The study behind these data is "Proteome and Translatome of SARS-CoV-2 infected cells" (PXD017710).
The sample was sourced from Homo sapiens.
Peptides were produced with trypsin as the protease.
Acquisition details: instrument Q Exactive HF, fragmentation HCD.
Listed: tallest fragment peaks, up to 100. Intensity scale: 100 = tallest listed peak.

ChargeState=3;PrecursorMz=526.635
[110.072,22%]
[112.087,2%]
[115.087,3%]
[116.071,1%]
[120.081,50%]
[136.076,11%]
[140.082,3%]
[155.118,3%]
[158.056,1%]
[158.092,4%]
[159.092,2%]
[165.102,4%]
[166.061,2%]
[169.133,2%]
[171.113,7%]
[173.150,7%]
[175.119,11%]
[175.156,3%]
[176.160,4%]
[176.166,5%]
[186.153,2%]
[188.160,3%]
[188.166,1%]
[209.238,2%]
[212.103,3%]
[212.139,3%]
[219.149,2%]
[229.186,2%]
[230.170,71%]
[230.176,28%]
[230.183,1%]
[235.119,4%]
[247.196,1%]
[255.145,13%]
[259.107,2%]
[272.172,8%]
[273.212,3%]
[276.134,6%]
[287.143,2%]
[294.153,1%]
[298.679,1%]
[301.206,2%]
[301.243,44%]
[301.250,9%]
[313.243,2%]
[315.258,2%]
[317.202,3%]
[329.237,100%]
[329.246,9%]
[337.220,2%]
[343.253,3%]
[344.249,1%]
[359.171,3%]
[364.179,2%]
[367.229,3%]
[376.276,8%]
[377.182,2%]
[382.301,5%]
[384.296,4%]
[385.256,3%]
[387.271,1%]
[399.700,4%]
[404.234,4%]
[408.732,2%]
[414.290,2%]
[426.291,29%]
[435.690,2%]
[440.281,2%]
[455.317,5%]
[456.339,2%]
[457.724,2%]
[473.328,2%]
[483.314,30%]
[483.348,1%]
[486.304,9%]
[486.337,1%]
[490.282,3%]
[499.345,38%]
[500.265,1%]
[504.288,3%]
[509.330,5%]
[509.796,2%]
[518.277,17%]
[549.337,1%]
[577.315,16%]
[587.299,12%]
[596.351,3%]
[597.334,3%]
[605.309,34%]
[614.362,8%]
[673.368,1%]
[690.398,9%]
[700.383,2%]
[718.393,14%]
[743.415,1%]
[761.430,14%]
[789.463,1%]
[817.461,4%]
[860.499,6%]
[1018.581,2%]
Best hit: [TMT6plex]-SSNSLVFQTLPR, probability 0.99
Calculated monoisotopic mass: 1576.8776 Da; Share of listed intensity explained: 41%; Species: Homo sapiens
Marked peaks: 230.170 -> cleaved tag, 120.081 -> imm(F), 605.309 -> b4, 518.277 -> b3, 577.315 -> a4, 718.393 -> b5, 761.430 -> y6, 255.145 -> y2-17, 587.299 -> b4-18, 175.119 -> y1, 486.304 -> y4, 690.398 -> a5, 272.172 -> y2, 614.362 -> y5, 860.499 -> y7, 404.234 -> b2, 158.092 -> y1-17, 817.461 -> b6, 317.202 -> b1, 359.171 -> int(FQT-18), 597.334 -> y5-17, 385.256 -> y3, 596.351 -> y5-18, 490.282 -> a3, 377.182 -> int(FQT), 700.383 -> b5-18, 112.087 -> imm(R-17), 743.415 -> y6-18, 500.265 -> b3-18, 298.679 -> y5-18^2+, 789.463 -> a6